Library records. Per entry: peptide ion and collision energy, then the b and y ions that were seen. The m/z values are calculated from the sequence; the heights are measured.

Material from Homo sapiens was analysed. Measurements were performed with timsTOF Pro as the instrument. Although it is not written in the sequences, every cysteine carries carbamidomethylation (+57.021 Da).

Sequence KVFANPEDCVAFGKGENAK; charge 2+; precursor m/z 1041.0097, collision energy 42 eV
> 446.276 0.88 [b(4)+]
> 518.257 0.69 [y(5)+]
> 560.319 0.35 [b(5)+]
> 657.372 0.78 [b(6)+]
> 703.373 1.00 [y(7)+]
> 786.414 0.51 [b(7)+]
> 850.442 0.35 [y(8)+]
> 901.441 0.37 [b(8)+]
> 921.479 0.35 [y(9)+]
> 1160.541 0.18 [b(10)+]
> 1180.578 0.41 [y(11)+]
> 1231.578 0.57 [b(11)+]
> 1521.700 0.46 [y(14)+]

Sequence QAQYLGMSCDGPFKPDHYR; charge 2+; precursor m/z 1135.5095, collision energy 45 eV
> 475.241 0.60 [y(3)+]
> 491.225 0.39 [b(4)+]
> 604.309 0.70 [b(5)+]
> 661.330 0.16 [b(6)+]
> 687.321 1.00 [y(5)+]
> 792.371 0.39 [b(7)+]
> 815.416 0.54 [y(6)+]
> 1116.558 0.51 [y(9)+]
> 1154.460 0.70 [b(10)+]

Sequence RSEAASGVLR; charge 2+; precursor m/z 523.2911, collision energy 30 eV
> 444.220 0.70 [b(4)+]
> 444.293 0.55 [y(4)+]
> 515.257 0.40 [b(5)+]
> 531.325 0.32 [y(5)+]
> 602.289 0.39 [b(6)+]
> 602.362 0.87 [y(6)+]
> 659.311 0.86 [b(7)+]
> 673.399 0.64 [y(7)+]
> 758.379 0.77 [b(8)+]
> 802.442 0.66 [y(8)+]
> 871.463 0.64 [b(9)+]
> 889.474 1.00 [y(9)+]

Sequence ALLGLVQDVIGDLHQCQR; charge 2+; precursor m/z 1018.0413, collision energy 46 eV
> 303.178 0.72 [y(2)+]
> 355.234 0.46 [b(4)+]
> 463.208 0.38 [y(3)+]
> 468.318 1.00 [b(5)+]
> 567.386 0.90 [b(6)+]
> 591.267 0.56 [y(4)+]
> 695.445 0.20 [b(7)+]
> 728.326 0.35 [y(5)+]
> 810.472 0.43 [b(8)+]
> 841.410 0.53 [y(6)+]
> 909.540 0.48 [b(9)+]
> 956.437 0.42 [y(7)+]
> 1013.458 0.42 [y(8)+]
> 1022.624 0.17 [b(10)+]
> 1079.646 0.08 [b(11)+]
> 1126.542 0.45 [y(9)+]
> 1194.673 0.32 [b(12)+]
> 1225.611 0.27 [y(10)+]
> 1307.757 0.19 [b(13)+]
> 1340.638 0.27 [y(11)+]
> 1468.696 0.53 [y(12)+]
> 1567.765 0.35 [y(13)+]

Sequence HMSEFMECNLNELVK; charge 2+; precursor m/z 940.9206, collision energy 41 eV
> 246.181 0.57 [y(2)+]
> 269.107 0.81 [b(2)+]
> 356.139 0.62 [b(3)+]
> 359.265 0.20 [y(3)+]
> 485.181 0.40 [b(4)+]
> 488.308 0.20 [y(4)+]
> 602.351 0.41 [y(5)+]
> 632.250 0.76 [b(5)+]
> 715.435 0.48 [y(6)+]
> 763.290 1.00 [b(6)+]
> 892.333 0.36 [b(7)+]
> 989.508 0.36 [y(8)+]
> 1052.363 0.48 [b(8)+]
> 1118.551 0.20 [y(9)+]
> 1166.406 0.17 [b(9)+]
> 1249.592 0.18 [y(10)+]
> 1279.490 0.09 [b(10)+]
> 1393.533 0.44 [b(11)+]
> 1396.660 0.37 [y(11)+]

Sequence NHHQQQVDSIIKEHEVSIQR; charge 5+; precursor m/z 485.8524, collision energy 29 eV
> 252.109 0.53 [b(2)+]
> 303.178 0.64 [y(2)+]
> 323.146 0.59 [b(5)++]
> 387.176 1.00 [b(6)++]
> 389.168 0.45 [b(3)+]
> 416.262 0.57 [y(3)+]
> 434.735 0.58 [y(7)++]
> 494.223 0.26 [b(8)++]
> 503.294 0.57 [y(4)+]
> 517.227 0.29 [b(4)+]
> 563.304 0.58 [y(9)++]
> 602.362 0.43 [y(5)+]
> 645.285 0.40 [b(5)+]
> 731.405 0.42 [y(6)+]
> 773.344 0.09 [b(6)+]
> 1125.601 0.20 [y(9)+]

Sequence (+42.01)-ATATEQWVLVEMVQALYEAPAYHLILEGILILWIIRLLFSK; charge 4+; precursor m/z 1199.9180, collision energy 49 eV
> 286.140 0.56 [b(3)+]
> 387.187 0.42 [b(4)+]
> 516.230 1.00 [b(5)+]
> 644.289 0.46 [b(6)+]
> 830.368 0.24 [b(7)+]
> 929.436 0.31 [b(8)+]
> 1042.520 0.11 [b(9)+]
> 1145.724 0.80 [y(19)++]
> 1311.301 0.69 [y(22)++]
> 1346.819 0.35 [y(23)++]
> 1411.341 0.13 [y(24)++]
> 1492.872 0.13 [y(25)++]

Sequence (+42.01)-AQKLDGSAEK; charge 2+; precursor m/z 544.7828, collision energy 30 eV
> 242.114 0.75 [b(2)+]
> 370.208 0.71 [b(3)+]
> 491.246 0.91 [y(5)+]
> 598.320 0.96 [b(5)+]
> 606.273 1.00 [y(6)+]
> 655.341 0.84 [b(6)+]
> 719.357 0.58 [y(7)+]
> 942.453 0.42 [b(9)+]

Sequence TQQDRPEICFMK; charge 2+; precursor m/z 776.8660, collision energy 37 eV
> 230.114 0.33 [b(2)+]
> 278.153 1.00 [y(2)+]
> 358.172 0.08 [b(3)+]
> 425.222 0.32 [y(3)+]
> 473.199 0.19 [b(4)+]
> 585.252 0.69 [y(4)+]
> 629.300 0.25 [b(5)+]
> 698.336 0.48 [y(5)+]
> 827.379 0.15 [y(6)+]
> 855.396 0.07 [b(7)+]
> 924.432 0.18 [y(7)+]
> 968.480 0.39 [b(8)+]
> 1080.533 0.09 [y(8)+]
> 1128.510 0.07 [b(9)+]
> 1195.560 0.39 [y(9)+]
> 1275.579 0.08 [b(10)+]
> 1323.618 0.17 [y(10)+]